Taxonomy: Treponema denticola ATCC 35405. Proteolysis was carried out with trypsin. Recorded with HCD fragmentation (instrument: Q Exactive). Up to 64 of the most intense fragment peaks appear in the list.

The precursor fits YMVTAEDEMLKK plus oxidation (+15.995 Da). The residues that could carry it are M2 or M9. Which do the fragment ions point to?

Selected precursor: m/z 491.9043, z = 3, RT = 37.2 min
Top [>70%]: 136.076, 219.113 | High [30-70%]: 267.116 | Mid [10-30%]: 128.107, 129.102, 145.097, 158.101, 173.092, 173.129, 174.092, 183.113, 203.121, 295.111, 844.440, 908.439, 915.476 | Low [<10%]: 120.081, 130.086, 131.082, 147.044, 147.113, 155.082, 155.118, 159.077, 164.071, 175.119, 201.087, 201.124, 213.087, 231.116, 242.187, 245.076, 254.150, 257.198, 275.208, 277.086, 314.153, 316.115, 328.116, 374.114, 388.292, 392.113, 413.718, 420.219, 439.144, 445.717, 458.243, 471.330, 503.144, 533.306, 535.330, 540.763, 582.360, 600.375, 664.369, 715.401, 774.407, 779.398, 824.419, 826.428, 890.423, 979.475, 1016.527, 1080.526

The site is M9: YMVTAEDEM[Oxidation]LKK. Compatible with b2 at 295.111, y7 at 908.439 and y8 at 979.475: M9. Not compatible: M2.

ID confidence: 0.99
Marked peaks: {"y1-18": 129.10, "y1-17": 130.09, "immonium Y": 136.08, "y1": 147.11, "y2-18": 257.20, "a2": 267.12, "y2": 275.21, "b2": 295.11, "internal AED": 316.12, "y3": 388.29, "internal DEM[Oxidation]": 392.11, "y7-18^2": 445.72, "y4-64": 471.33, "y4": 535.33, "y9^2": 540.76, "y5-64": 600.38, "y5": 664.37, "y6-64": 715.40, "y6": 779.40, "y7-64": 844.44, "y7-18": 890.42, "y7": 908.44, "y8-64": 915.48, "y8": 979.48, "y9-64": 1016.53, "y9": 1080.53}